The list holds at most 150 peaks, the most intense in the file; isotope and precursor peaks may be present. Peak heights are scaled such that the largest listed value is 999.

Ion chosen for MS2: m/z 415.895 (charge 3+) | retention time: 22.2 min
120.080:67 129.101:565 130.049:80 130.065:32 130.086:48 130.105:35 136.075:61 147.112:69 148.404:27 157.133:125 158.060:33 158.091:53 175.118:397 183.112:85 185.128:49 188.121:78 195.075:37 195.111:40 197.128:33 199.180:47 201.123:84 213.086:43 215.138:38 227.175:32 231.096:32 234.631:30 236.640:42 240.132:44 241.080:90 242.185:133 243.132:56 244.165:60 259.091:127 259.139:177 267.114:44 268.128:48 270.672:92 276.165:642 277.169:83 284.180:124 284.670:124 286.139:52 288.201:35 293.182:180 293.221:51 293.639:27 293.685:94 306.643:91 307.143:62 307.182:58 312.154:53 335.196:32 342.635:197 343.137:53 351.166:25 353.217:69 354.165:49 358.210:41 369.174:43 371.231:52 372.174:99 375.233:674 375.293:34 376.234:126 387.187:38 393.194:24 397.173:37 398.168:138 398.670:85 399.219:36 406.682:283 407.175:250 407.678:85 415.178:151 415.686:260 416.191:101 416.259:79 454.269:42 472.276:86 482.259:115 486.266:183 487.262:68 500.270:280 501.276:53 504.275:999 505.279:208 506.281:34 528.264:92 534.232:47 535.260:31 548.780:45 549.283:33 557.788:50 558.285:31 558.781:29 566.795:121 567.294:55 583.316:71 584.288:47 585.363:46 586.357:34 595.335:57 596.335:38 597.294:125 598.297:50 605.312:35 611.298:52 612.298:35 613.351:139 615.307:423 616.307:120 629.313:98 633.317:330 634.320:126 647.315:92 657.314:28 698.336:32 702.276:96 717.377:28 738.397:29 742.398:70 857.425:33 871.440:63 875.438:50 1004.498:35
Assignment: LKEELEEVTR
Confidence in the match: 99%
Chemical formula: C53H92N14O20
Calculated mass: 1244.6612 Da
Matched intensity: 55%
Precursor neutral mass: 1244.663 Da
Order taken from the database: none
Peak identities:
y4: 504.275
y3: 375.233
y2: 276.165
y5-H2O: 615.307
y1: 175.118
y5: 633.317
b4: 500.270
y4 M+1: 505.279
y4-H2O: 486.266
y2-NH3: 259.139
b5: 613.351
b2: 242.185
internal-EE: 259.091
y3 M+1: 376.234
y5 M+1: 634.320
y9^2: 566.795
y5-H2O M+1: 616.307
b4-H2O: 482.259
internal-EEL: 372.174
internal-EE-H2O: 241.080
a4: 472.276
internal-VT-H2O: 183.112
internal-VT: 201.123
y2 M+1: 277.169
y3^2: 188.121
b6: 742.398
b3-H2O: 353.217
b7: 871.440
b5^2: 307.182
b5-H2O: 595.335
internal-EL: 243.132
y9^2 M+1: 567.294
y1-NH3: 158.091
b4 M+1: 501.276
b3: 371.231
y9-H2O^2: 557.788
y7: 875.438
internal-EEL-H2O: 354.165
a5: 585.363
internal-KEE-H2O: 369.174
y3-NH3: 358.210
internal-EL-CO: 215.138
internal-KEE: 387.187
b5-H2O M+1: 596.335
y8: 1004.498
y4 M+2: 506.281
y7-H2O: 857.425
internal-EE-CO: 231.096
y9-H2O^2 M+1: 558.285

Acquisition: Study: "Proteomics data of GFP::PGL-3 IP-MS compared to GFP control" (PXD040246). Sample organism: Caenorhabditis elegans. Conditions of this sample: material: embryos; treatment: heat stress (26 °C); extract: GFP-Trap immunoprecipitation. The protease here was trypsin. MS2 spectra: HCD, acquired on Orbitrap Exploris 480.